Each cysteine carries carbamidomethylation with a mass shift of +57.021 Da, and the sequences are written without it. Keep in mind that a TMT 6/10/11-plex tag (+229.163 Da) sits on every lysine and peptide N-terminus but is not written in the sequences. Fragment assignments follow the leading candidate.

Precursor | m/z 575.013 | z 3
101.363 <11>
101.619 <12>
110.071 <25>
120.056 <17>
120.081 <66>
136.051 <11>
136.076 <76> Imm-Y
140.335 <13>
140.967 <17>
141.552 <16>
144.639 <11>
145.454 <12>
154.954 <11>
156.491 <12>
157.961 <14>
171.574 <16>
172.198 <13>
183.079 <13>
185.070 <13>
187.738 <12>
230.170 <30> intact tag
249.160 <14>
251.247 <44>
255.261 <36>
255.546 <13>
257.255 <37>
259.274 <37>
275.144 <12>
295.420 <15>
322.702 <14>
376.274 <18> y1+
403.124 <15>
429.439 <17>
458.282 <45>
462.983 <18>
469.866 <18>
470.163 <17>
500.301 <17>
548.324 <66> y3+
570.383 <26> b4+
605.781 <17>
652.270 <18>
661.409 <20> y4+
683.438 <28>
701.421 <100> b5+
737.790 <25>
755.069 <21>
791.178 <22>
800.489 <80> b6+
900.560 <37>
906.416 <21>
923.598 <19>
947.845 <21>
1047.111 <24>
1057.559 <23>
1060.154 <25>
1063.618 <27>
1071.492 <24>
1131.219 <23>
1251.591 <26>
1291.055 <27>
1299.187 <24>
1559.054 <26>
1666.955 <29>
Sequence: LIGGMVVYIGDK (prob. 98%)
Modifications: only the fixed ones; Chemical formula: C74[13C]8H137N15[15N]2O20S; Bonds covered: 6 of 11; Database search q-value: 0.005; From protein: Oligomycin sensitivity conferral protein (MGAL_10B052237, A0A8B6F8A8); Position in protein: 177-188; Species: Mytilus galloprovincialis; Stretches of unproven order: L1-G4, V7-Y8, G10-D11

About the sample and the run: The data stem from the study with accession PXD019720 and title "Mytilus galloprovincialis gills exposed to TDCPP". Material from Mytilus galloprovincialis was analysed. Sample conditions: run type: fraction series; material: gills; mixed conditions: control, solvent control (acetone) and TDCPP 10 µg/L at 7 and 28 days; extract: high pH reversed-phase peptide fraction; fraction: fraction 7. The sample was digested using trypsin. Instrument | LTQ Orbitrap Elite.